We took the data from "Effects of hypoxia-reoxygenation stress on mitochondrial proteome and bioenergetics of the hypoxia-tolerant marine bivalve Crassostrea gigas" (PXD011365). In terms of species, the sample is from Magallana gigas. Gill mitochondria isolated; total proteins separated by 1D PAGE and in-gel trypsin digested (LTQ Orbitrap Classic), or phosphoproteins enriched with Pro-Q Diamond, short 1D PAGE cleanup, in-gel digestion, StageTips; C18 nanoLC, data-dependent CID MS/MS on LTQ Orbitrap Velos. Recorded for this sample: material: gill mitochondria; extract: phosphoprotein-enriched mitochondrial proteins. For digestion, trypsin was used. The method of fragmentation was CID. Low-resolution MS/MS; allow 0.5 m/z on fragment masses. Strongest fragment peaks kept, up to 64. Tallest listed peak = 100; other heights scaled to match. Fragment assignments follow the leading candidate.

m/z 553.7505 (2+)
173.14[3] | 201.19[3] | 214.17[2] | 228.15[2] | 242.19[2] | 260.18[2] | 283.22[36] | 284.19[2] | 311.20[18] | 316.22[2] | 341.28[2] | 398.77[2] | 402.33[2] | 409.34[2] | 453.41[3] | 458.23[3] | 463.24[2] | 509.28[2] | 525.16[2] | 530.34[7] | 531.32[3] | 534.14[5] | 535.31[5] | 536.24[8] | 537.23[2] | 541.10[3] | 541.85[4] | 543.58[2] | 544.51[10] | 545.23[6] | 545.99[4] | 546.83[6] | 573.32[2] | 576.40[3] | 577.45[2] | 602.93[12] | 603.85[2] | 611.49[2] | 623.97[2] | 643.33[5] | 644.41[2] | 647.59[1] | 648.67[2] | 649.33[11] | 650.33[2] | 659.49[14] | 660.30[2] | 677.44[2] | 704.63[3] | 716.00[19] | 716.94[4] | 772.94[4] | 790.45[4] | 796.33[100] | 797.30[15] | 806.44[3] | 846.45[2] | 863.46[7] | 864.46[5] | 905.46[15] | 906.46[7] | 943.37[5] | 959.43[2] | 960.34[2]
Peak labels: 283.22 is a2; 311.20 is b2; 458.23 is b3; 534.14 is y4; 544.51 is parent-H2O^2; 573.32 is b4; 649.33 is y5; 650.33 is y5 isotope; 796.33 is y6; 797.30 is y6 isotope
Best match: YFFDNWSK [very strong]
Chemical formula: C55H67N11O14
Intensity explained: 49%
Bonds covered: 3 of 7
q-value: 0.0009
From protein: Novel STAND NTPase 3 domain-containing protein (A0A8W8N5I3)
Position in protein: 314-321
Organism: Magallana gigas
Observed mass: 1105.486 Da
Order not shown by the fragments: Y1-F2, N5-K8